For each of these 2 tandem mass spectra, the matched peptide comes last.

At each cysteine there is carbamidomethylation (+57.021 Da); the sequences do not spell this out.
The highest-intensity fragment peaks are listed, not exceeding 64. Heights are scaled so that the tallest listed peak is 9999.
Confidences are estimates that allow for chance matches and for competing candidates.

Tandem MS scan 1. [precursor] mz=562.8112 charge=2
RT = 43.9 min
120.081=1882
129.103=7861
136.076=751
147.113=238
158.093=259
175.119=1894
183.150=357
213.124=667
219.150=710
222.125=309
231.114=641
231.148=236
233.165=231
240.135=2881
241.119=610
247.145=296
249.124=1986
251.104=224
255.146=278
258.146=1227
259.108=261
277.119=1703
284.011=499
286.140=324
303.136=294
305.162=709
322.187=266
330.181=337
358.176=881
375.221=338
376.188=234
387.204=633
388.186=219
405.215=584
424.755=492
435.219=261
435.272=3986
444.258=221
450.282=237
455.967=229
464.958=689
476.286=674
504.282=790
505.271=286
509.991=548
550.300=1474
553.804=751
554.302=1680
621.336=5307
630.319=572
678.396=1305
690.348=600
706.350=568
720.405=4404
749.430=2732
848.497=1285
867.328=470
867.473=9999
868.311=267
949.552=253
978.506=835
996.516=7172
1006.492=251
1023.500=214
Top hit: KEFVADIFR
ID confidence: 99%
Chemical formula: C53H81N13O14 | Monoisotopic mass: 1123.6026 Da | Backbone bonds with an ion: 8 of 8
Assigned peaks: y7+ = 867.47, y8+ = 996.52, y5+ = 621.34, y6+ = 720.41, y3+ = 435.27, b2-H2O+ = 240.14, internal-EF-CO = 249.12, y1+ = 175.12, imm(F) = 120.08, internal-EF = 277.12, precursor-NH3++ = 554.30, y4+ = 550.30, b2+ = 258.15, internal-EFV-H2O = 358.18, y8-H2O+ = 978.51, b4+ = 504.28, precursor-H2O++ = 553.80, internal-FV-CO = 219.15, y2-NH3+ = 305.16, a4+ = 476.29, b3-H2O+ = 387.20, b2-NH3+ = 241.12, b6+ = 690.35, b3+ = 405.22, internal-VAD = 286.14, internal-FV = 247.15, y2+ = 322.19, internal-EF-H2O = 259.11, y1-NH3+ = 158.09, internal-EFV = 376.19, b3-NH3+ = 388.19

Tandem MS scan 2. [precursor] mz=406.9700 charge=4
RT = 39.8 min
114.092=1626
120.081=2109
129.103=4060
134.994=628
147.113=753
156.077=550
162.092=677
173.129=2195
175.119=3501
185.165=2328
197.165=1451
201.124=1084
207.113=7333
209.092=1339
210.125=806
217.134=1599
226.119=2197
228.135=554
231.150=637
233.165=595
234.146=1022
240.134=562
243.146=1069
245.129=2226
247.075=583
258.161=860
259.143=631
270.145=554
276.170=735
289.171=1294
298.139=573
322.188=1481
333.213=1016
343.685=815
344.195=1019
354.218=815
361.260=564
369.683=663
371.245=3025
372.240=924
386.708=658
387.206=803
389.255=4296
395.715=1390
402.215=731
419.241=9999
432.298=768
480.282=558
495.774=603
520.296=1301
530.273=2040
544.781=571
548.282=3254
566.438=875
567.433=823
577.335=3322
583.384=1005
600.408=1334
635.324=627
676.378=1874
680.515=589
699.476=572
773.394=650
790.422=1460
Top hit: KFIMDSLNKEPFR
ID confidence: 99%
Chemical formula: C74H117N19O20S | Monoisotopic mass: 1623.8443 Da | Backbone bonds with an ion: 10 of 12
Assigned peaks: y3+ = 419.24, b3+ = 389.26, y1+ = 175.12, y4+ = 548.28, b3-H2O+ = 371.25, internal-PF = 245.13, internal-SL-CO = 173.13, imm(F) = 120.08, y4-H2O+ = 530.27, y5+ = 676.38, internal-PF-CO = 217.13, y2+ = 322.19, y6+ = 790.42, y6++ = 395.72, b4+ = 520.30, internal-SL = 201.12, internal-NK = 243.15, b2-H2O+ = 258.16, y3++ = 210.13, y6-NH3++ = 387.21, b2+ = 276.17, y3-NH3+ = 402.22, y6-H2O++ = 386.71, y6-NH3+ = 773.39, b2-NH3+ = 259.14, b5+ = 635.32, y8++ = 495.77, internal-MD = 247.08, a3+ = 361.26, internal-LN = 228.14

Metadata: The sample derives from Homo sapiens. The experiment used HCD for fragmentation.